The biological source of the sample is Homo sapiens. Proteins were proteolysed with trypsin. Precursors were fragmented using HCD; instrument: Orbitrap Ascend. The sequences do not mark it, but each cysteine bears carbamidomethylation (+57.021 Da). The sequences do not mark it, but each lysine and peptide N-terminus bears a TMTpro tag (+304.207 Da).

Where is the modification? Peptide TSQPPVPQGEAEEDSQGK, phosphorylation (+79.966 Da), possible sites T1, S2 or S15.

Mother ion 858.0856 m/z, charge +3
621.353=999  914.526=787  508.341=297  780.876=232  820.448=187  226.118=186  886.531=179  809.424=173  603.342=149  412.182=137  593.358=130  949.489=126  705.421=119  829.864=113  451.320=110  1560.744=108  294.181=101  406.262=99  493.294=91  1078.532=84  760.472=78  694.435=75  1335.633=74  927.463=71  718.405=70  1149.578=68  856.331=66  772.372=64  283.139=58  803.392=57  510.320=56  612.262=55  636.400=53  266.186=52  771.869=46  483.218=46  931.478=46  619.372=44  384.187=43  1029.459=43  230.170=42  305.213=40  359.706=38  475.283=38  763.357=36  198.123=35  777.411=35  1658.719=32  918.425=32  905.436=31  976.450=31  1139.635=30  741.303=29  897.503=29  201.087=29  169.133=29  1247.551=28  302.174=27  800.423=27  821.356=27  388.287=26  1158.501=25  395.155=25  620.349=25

The observation of b3 at 621.353, y12^2+ at 829.864 and b6 at 914.526 is consistent with S15 and inconsistent with S2. It is S15, and not T1, that fits b3 at 621.353, y12^2+ at 829.864 and b6 at 914.526. site: S15 | peptide: TSQPPVPQGEAEEDS[Phospho]QGK.

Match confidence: high
Peaks accounted for:
mz,ion
621.353,b3
914.526,b6
508.341,y2
780.876,y12-H3PO4^2+
820.448,y5-H3PO4
226.118,internal QP
886.531,a6
603.342,b3-H2O
412.182,internal PQGE
593.358,a3
949.489,y6-H3PO4
705.421,y4-H3PO4
829.864,y12^2+
451.320,y1
1560.744,y12-H3PO4
294.181,internal PPV
406.262,b1
493.294,b2
1078.532,y7-H3PO4
1335.633,y10-H3PO4
927.463,y15-H3PO4^2+
718.405,b4
1149.578,y8-H3PO4
283.139,internal PQG
803.392,y4
612.262,internal PQGEAE
636.400,y3
483.218,internal PQGEA
619.372,y3-NH3
1029.459,y6-H2O
305.213,whole tag
475.283,b2-H2O
198.123,internal QP-CO
1658.719,y12
918.425,y5
976.450,y15^2+
1139.635,b8
897.503,b6-NH3
201.087,internal EA
1247.551,y8
821.356,y12-NH3^2+
1158.501,y7-H2O